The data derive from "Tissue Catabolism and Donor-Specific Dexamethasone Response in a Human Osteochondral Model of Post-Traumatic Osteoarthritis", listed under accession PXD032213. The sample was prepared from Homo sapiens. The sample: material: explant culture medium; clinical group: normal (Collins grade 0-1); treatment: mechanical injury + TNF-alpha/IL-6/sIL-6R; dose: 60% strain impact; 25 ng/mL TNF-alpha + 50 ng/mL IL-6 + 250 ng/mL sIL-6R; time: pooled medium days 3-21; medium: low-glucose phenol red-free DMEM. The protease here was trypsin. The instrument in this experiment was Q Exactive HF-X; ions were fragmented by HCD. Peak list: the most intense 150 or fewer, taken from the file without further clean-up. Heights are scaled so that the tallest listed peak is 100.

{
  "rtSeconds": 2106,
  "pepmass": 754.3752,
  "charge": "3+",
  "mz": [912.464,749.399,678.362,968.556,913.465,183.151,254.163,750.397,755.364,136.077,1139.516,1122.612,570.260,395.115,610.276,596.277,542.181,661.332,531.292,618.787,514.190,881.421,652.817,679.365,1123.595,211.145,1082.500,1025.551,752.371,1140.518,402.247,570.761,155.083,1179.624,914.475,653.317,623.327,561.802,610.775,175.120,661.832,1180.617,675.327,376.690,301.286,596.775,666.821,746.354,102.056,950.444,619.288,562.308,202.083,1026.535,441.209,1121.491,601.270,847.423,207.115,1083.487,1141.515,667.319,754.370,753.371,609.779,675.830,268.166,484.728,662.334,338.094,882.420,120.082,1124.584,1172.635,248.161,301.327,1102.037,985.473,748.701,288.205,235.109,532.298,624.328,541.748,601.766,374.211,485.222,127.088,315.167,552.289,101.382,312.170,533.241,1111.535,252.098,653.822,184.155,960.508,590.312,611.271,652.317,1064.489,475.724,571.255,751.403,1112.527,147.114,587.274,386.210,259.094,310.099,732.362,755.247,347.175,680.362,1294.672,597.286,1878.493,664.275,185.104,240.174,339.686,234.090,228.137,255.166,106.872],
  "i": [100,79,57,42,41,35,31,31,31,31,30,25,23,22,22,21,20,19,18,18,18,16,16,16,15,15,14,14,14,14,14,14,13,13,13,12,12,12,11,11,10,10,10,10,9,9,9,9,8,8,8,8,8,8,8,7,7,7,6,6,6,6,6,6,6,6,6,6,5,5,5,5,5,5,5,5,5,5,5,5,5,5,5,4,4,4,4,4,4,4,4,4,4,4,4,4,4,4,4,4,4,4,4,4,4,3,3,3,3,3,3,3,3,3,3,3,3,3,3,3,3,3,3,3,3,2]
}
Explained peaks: 102.06 Imm-E, 120.08 Imm-F, 127.09 internal GP-CO, 136.08 Imm-Y, 155.08 internal GP, 175.12 y1, 183.15 internal PI-CO, 184.16 internal PI-CO 13C, 202.08 internal NS, 207.12 internal YA-CO, 211.15 internal PI, 228.14 internal NL, 235.11 internal YA, 254.16 b2, 255.17 b2 13C, 259.09 internal EE, 268.17 internal GPI, 288.21 y2, 312.17 b6++, 339.69 y5++, 374.21 internal PIY, 376.69 b7++, 402.25 y3, 441.21 b8++, 475.72 b9-H2O++, 484.73 b9++, 531.29 y4, 532.30 y4 13C, 533.24 b10-NH3++, 541.75 b10++, 552.29 b5, 561.80 y9++, 562.31 y9++ 13C, 570.26 b11++, 570.76 b11++ 13C, 590.31 y10++, 609.78 b12-H2O++, 610.28 b12-NH3++, 610.78 b12-NH3++ 13C, 611.27 b12-NH3++ 13C2, 618.79 b12++, 619.29 b12++ 13C, 623.33 b6, 624.33 b6 13C, 661.33 y5-NH3, 662.33 y5-NH3 13C, 666.82 b13-NH3++, 667.32 b13-NH3++ 13C, 675.33 b13++, 675.83 b13++ 13C, 678.36 y5, 679.37 y5 13C, 732.36 y6-NH3, 748.70 precursor-NH3+++, 749.40 y6, 750.40 y6 13C, 751.40 y6 13C2, 752.37 b7, 753.37 b7 13C, 754.37 precursor+++, 881.42 b8, 882.42 b8 13C, 912.46 y7, 913.47 y7 13C, 914.48 y7 13C2, 950.44 b9-H2O, 1025.55 y8, 1064.49 b10-H2O, 1082.50 b10, 1121.49 b11-H2O, 1122.61 y9, 1139.52 b11, 1140.52 b11 13C, 1141.52 b11 13C2, 1179.62 y10, 1180.62 y10 13C
Matches:
* PRPNSAEESNGPIYAFENLR (confident)
Mass error: +7.3 ppm | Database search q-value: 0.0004 | Taxon: Homo sapiens | Precursor neutral mass: 2260.104 Da